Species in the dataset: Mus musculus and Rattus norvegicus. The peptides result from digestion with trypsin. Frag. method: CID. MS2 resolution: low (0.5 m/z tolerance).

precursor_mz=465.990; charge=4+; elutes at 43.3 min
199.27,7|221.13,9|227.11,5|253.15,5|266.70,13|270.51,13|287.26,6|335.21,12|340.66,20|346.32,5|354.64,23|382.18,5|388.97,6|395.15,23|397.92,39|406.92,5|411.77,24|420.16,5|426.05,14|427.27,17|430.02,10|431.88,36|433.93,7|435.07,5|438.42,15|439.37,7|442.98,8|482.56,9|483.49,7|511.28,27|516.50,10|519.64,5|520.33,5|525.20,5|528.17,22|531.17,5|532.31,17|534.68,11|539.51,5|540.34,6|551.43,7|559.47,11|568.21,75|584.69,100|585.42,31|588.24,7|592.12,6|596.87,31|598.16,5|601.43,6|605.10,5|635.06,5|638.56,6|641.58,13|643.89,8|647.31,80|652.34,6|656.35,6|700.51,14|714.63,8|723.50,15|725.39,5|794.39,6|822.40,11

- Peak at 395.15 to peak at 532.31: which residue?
  For a gap of 137.16, the match is histidine (H), with residue mass 137.06.

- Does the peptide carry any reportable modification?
  No reportable modification.

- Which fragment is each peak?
  m/z 395.15: y3
m/z 532.31: y4
m/z 266.70: y4^2
m/z 647.31: y5
m/z 794.39: y6
m/z 511.28: y8^2
m/z 596.87: y10^2
m/z 431.88: y11^3
m/z 534.68: b10^2
m/z 559.47: y9-H2O^2
m/z 723.50: y13-H2O^2
m/z 253.15: b2-NH3
m/z 652.34: b6-NH3
m/z 822.40: b8-H2O
m/z 411.77: b8-H2O^2
m/z 427.27: a4
m/z 568.21: y9^2 or b5

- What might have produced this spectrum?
  RIQGLTGNVQFDHYGR (0.99)

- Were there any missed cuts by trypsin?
  Yes: after R1 (1 in all).

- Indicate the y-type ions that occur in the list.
  y3, y4, y5, y6, y8, y10 and y11.